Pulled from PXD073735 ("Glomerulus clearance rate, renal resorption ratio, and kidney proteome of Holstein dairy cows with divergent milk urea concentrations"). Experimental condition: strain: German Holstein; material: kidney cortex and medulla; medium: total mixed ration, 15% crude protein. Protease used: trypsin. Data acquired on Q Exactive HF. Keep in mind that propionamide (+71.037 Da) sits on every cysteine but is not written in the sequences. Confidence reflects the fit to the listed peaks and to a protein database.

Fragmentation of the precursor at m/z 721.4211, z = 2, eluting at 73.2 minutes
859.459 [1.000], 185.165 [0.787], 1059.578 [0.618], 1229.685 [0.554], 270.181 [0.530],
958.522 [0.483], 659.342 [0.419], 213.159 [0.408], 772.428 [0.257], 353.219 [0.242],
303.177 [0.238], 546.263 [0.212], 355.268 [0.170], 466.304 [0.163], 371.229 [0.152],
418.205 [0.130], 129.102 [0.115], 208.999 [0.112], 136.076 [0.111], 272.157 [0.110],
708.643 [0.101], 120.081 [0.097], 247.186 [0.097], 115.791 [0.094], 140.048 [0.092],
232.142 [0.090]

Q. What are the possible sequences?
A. {"VLGLTVSLIQDAGR": "99%"}

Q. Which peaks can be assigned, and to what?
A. {"232.142": "y_2", "303.177": "y_3", "418.205": "y_4", "546.263": "y_5", "659.342": "y_6", "772.428": "y_7", "859.459": "y_8", "958.522": "y_9", "1059.578": "y_10", "1229.685": "y_12", "213.159": "b_2", "270.181": "b_3", "466.304": "b_5-H2O", "185.165": "a_2", "371.229": "internal GLTV"}